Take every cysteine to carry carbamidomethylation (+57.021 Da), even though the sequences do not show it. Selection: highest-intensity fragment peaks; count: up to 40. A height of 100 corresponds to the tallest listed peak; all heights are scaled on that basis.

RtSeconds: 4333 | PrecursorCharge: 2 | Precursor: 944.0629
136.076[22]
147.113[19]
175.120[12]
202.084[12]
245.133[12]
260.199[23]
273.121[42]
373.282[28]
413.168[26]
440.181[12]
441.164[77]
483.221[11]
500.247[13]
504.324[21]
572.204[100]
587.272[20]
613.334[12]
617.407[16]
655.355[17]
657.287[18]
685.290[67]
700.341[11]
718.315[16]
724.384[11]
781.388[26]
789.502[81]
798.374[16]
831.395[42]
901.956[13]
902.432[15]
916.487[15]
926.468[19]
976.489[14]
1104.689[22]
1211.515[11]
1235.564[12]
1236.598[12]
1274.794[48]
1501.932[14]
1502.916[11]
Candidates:
1. SNAINIGLTTLPPVHVIK | 0.99
Formula: C86H147N23O24 | Theoretical neutral mass: 1886.0989 Da | Explained intensity: 30% | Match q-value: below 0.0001 | From protein: FH1/FH2 domain-containing protein 1 (FHOD1, Q9Y613) | Protein positions: 700-717 | Organism: Homo sapiens | Observed mass: 1886.111 Da
Ion assignments: 147.11 y1; 260.20 y2; 789.50 y7; 1104.69 y10; 1274.79 y12; 1501.93 y14; 202.08 b2; 273.12 b3; 500.25 b5; 613.33 b6; 483.22 b5-NH3

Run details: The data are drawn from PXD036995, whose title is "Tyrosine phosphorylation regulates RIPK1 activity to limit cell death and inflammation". The sample comes from Homo sapiens. Sample details: strain: HEK293T; material: cells; genotype: overexpression of Flag-tagged human RIPK1; treatment: anti-Flag pull-down of Flag-RIPK1; extract: anti-Flag immunoprecipitate, in-gel tryptic digest. The digestion used trypsin. Note that the data were acquired on Orbitrap Fusion with HCD fragmentation.